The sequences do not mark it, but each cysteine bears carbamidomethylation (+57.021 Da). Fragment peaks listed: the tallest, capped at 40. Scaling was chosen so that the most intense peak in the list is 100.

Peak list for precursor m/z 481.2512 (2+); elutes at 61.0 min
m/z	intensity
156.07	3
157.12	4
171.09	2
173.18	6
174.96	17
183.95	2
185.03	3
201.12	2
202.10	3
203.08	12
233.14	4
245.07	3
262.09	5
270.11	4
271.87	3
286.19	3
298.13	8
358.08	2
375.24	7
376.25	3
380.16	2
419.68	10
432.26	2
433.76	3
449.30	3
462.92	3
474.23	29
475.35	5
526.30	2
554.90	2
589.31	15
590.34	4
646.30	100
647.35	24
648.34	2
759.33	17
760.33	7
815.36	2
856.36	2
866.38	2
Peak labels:
* 262.09 = y2 +SR
* 375.24 = y3 +L
* 474.23 = y4 +V
* 589.31 = y5 +D
* 646.30 = y6 +G
* 759.33 = y7 +I
* 203.08 = b2 +DS
* 157.12 = y1-H2O
* 245.07 = y2-NH3
* 358.08 = y3-NH3
* 185.03 = b2-H2O
* 298.13 = b3-H2O
* 174.96 = a2 or y1
* 475.35 = y4 iso1
* 590.34 = y5 iso1
* 647.35 = y6 iso1
* 760.33 = y7 iso1
Leading candidate: DSIGDVLSR - very strong, 99%
Modified residues: none
Chemical formula: C39H68N12O16
Monoisotopic mass: 960.4876 Da
Mass error: +0.2 ppm
Cleavages seen: 6 of 8
Source protein: NAD-dependent protein deacetylase (cobB, D6GSE4)
Location: 231-239
Taxon: Filifactor alocis
Measured neutral mass: 960.488 Da
Order not fixed by the main ion series: D1-S2, S8-R9

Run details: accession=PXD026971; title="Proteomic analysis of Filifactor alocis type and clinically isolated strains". Derived from Filifactor alocis. Sample conditions: material: cells; medium: fastidious anaerobe agar; time: 3 days; extract: tryptic digest (PreOmics iST). Digested with trypsin. The fragmentation method was HCD, and the measurements were made on Orbitrap Fusion. The fragment scans are low resolution (about ±0.5 m/z).